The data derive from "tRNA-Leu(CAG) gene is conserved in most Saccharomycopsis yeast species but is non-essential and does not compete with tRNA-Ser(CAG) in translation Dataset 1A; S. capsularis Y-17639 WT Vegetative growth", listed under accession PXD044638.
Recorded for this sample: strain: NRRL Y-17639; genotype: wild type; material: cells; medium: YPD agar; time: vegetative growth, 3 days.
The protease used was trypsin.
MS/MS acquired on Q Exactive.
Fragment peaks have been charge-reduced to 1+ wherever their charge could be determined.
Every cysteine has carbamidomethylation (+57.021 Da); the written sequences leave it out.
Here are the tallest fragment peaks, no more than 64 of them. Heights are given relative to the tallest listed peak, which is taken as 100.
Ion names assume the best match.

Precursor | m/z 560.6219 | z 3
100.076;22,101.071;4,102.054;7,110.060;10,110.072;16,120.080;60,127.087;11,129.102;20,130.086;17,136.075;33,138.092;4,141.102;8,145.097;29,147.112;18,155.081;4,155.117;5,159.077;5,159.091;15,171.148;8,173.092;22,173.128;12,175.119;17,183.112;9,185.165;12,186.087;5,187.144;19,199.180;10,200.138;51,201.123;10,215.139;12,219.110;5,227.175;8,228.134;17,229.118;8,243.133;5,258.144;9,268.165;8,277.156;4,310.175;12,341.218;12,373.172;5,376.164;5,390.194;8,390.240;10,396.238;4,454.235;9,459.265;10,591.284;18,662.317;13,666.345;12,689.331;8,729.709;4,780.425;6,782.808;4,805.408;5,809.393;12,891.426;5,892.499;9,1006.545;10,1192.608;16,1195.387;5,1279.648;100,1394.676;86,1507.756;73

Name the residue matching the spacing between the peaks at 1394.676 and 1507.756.
It works out to 113.080, which fits leucine or isoleucine (L/I) (residue mass 113.084).

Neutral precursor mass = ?
1678.844 Da; that is (m/z − 1.00728) times 3.

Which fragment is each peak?
175.119 -> y(1)+ +R, 459.265 -> y(4)+ +ANV, 454.235 -> y(7)++ +RYE, 1006.545 -> y(8)+ +V, 1192.608 -> y(9)+ +W, 1279.648 -> y(10)+ +S, 1394.676 -> y(11)+ +D, 1507.756 -> y(12)+ +L, 173.092 -> b(2)+ +AT, 689.331 -> y(11)-NH3++, 155.081 -> b(2)-H2O+, 268.165 -> b(3)-H2O+, 145.097 -> a(2)+, 186.087 -> AN internal, 187.144 -> TL-CO internal, 201.123 -> LD-CO internal, 215.139 -> TL internal, 229.118 -> LD internal, 102.054 -> immonium E, 136.075 -> immonium Y, 159.091 -> immonium W

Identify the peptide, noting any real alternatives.
* ATLDSWVRYEANVR (very strong, 99%)